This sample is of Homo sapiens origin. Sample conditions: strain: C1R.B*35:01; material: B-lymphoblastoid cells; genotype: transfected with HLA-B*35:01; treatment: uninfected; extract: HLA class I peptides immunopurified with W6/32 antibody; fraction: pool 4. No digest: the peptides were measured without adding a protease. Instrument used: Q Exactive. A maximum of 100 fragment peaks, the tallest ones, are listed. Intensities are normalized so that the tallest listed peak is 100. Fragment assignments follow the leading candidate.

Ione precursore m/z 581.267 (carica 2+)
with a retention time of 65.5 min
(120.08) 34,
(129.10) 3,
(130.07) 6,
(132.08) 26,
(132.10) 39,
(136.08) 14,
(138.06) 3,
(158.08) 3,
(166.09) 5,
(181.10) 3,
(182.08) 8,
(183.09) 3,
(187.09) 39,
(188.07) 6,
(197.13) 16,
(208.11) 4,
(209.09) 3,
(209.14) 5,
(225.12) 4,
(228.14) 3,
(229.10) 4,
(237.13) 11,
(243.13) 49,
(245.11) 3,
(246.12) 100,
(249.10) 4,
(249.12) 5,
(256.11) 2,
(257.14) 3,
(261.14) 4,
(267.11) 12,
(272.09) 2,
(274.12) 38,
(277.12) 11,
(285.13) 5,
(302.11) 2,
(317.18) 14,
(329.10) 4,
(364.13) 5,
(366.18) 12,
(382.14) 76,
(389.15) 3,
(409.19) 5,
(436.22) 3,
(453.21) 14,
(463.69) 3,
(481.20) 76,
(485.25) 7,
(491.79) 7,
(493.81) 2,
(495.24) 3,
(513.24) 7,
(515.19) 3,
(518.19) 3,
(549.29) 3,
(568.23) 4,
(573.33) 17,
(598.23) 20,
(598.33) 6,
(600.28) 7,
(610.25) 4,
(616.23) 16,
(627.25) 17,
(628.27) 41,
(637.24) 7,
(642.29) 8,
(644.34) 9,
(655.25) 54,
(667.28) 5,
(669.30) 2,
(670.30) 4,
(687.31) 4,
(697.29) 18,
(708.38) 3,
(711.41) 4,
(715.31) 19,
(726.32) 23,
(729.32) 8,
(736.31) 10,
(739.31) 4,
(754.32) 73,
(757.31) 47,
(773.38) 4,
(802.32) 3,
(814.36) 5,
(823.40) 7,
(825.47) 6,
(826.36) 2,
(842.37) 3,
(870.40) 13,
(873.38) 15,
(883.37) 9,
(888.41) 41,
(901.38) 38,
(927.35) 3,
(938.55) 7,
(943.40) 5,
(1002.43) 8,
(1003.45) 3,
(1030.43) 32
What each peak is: 132.10 (y1) | 209.14 (int HV-CO) | 237.13 (int HV) | 243.13 (y2-H2O) | 246.12 (a2) | 249.10 (int EH-H2O) | 249.12 (int FE-CO) | 256.11 (b2-H2O) | 261.14 (y2) | 267.11 (int EH) | 274.12 (b2) | 277.12 (int FE) | 302.11 (int WD) | 364.13 (int DEH-H2O) | 366.18 (int EHV) | 382.14 (int DEH) | 389.15 (b3) | 481.20 (int DEHV) | 513.24 (int EHVF) | 518.19 (b4) | 627.25 (a5) | 637.24 (b5-H2O) | 644.34 (y5) | 655.25 (b5) | 726.32 (a6) | 736.31 (b6-H2O) | 754.32 (b6) | 773.38 (y6) | 870.40 (y7-H2O) | 883.37 (b7-H2O) | 888.41 (y7) | 901.38 (b7) | 1002.43 (a8) | 1030.43 (b8)
Likeliest peptide: SWDEHVFEL
Assignment confidence: 0.99
Formula: C54H72N12O17
Cleavages seen: 7 of 8
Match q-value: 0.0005
Taxon: Homo sapiens
Order not shown by the fragments: S1-W2